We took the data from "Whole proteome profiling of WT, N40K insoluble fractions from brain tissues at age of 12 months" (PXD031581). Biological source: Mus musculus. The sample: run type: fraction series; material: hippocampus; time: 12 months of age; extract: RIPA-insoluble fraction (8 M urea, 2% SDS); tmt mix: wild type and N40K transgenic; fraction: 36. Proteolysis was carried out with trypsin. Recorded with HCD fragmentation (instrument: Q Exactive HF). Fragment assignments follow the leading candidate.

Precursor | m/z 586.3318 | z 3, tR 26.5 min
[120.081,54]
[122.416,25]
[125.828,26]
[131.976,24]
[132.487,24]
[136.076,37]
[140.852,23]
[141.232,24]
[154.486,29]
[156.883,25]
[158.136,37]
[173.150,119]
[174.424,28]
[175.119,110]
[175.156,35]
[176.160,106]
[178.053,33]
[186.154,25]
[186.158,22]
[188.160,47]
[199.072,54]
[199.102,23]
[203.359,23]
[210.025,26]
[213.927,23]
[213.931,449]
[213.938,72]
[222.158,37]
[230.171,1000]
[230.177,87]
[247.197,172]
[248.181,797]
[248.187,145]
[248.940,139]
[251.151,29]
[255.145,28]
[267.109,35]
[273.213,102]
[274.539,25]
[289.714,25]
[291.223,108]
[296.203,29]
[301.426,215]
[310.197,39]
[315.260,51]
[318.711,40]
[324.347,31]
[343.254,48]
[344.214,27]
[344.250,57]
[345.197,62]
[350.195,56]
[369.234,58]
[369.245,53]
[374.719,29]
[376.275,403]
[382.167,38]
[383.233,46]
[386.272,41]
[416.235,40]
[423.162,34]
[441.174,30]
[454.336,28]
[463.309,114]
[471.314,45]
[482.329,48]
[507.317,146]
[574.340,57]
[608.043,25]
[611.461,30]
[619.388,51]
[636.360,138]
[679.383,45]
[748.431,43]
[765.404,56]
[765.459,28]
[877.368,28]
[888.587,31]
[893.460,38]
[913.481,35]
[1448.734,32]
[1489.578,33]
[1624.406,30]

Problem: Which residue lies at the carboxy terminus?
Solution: That is lysine (K).

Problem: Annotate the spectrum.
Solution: {"cleaved tag": 230.171, "y1": 376.275, "y2": 507.317, "y3": 636.360, "y4": 765.404, "b3-NH3": 619.388, "b2-NH3": 482.329, "b4++": 383.233, "b4-NH3": 748.431, "b1": 386.272, "b3++": 318.711, "b3-NH3++": 310.197, "y5": 893.460, "b4-NH3++": 374.719, "b4": 765.459}

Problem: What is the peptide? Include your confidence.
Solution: [TMT6plex]-RIHEVQEEMK[TMT6plex]
Posterior probability: 0.99